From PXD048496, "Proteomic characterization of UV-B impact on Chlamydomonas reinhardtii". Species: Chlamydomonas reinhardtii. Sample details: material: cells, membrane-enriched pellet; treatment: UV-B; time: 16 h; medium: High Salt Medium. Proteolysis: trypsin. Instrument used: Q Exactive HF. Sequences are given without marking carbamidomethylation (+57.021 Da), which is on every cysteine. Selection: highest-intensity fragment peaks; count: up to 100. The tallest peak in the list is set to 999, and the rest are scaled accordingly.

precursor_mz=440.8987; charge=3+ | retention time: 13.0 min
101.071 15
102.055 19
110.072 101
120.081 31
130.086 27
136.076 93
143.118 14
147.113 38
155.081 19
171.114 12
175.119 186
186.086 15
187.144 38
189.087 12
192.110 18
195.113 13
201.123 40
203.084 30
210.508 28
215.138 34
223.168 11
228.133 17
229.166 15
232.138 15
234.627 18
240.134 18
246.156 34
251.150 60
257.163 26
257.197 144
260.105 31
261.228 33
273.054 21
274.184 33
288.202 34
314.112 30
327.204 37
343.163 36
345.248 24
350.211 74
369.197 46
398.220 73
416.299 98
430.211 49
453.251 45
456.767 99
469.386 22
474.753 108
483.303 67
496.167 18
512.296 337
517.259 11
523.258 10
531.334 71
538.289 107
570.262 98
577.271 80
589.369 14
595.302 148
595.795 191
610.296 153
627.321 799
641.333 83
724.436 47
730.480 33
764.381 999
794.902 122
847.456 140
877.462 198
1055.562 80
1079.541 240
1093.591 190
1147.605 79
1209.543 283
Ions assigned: 175.12: y1 +R; 274.18: y2 +V; 512.30: y4 +TH; 627.32: y5 +D; 764.38: y6 +H; 877.46: y7 +L; 474.75: y8^2 +A; 1079.54: y9 +M; 257.16: y2-NH3; 610.30: y5-NH3; 595.30: y10-H2O^2; 595.80: y10-NH3^2; 203.08: int MA; 251.15: int LH; 260.11: int QM; 101.07: Q immonium; 110.07: H immonium
Best match: LQMALHDTHVR
Conf.: 99%
Modified residues: none
Share of listed intensity explained: 55%
Residues the ladder does not order: L1-Q2, T8-H9